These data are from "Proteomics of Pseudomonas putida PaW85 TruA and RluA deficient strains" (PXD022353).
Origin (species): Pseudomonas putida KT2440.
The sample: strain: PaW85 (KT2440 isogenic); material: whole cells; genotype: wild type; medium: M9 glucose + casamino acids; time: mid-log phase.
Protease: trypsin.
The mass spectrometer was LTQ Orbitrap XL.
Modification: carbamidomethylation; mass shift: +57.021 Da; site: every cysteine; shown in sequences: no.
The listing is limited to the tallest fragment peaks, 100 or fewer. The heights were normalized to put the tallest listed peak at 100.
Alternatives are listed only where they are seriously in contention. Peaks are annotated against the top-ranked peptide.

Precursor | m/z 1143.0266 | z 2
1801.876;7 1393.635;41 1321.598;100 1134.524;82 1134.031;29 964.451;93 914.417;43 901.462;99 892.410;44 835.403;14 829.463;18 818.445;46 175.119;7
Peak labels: y1 = 175.119, y8 = 835.403, b7 = 892.410, y17^2+ = 914.417, y9 = 964.451, prec-H2O^2+ = 1134.031, prec-NH3^2+ = 1134.524, b12 = 1321.598, y14 = 1393.635
Sequence: SIQEYRDSAGVDEGMNGLSTR, 90%
Precursor mass error: -0.1 ppm
Species: Pseudomonas putida
Precursor neutral mass: 2284.039 Da
Order taken from the database: S1-E4, Y5-D7, S8-D12, G14-T20